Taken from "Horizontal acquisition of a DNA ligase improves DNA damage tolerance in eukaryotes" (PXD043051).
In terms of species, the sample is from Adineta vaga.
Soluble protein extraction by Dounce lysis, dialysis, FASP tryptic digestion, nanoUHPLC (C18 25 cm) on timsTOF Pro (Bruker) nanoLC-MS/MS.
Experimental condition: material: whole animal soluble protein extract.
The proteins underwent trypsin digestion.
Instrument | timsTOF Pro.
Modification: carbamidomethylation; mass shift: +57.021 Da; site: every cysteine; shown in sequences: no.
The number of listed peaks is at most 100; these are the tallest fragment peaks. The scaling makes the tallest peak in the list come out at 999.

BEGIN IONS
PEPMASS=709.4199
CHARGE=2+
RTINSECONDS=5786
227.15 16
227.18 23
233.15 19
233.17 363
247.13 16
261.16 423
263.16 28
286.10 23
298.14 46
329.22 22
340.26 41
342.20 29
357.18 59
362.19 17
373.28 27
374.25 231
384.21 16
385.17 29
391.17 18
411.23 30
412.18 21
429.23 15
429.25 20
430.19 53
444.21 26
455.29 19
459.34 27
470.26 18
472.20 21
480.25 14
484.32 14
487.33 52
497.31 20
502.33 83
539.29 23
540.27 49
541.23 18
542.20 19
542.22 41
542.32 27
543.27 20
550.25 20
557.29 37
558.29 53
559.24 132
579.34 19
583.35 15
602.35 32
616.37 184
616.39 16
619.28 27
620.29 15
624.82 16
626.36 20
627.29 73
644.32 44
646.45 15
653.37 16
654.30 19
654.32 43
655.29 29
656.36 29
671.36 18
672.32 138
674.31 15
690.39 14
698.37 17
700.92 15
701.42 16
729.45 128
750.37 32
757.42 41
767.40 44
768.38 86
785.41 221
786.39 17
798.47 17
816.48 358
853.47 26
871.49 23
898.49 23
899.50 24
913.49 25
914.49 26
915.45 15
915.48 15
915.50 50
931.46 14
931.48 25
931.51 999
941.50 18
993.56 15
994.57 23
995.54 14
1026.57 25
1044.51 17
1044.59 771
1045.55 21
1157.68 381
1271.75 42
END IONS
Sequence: FLIIDSLNELLK (weak); else FLIIDSLNELIK (weak)
Mass alone cannot separate the I and L versions.
Peaks accounted for for the first candidate:
mz,ion
227.18,int(LI)
233.17,a2
261.16,b2
340.26,int(LII)
342.20,int(IID)
373.28,y3
374.25,b3
429.23,int(IIDS)
430.19,int(DSLN)
444.21,int(SLNE)
455.29,int(LIID)
459.34,a4
470.26,int(LNEL)
484.32,y4-H2O
487.33,b4
502.33,y4
579.34,y10^2
602.35,b5
616.37,y5
700.92,prec-NH3^2
701.42,prec-NH3^2 iso1
729.45,y6
798.47,y7-H2O
816.48,y7
898.49,b8-H2O
899.50,b8-NH3
913.49,y8-H2O
914.49,y8-NH3
931.51,y8
1026.57,y9-H2O
1044.59,y9
1045.55,b9
1157.68,y10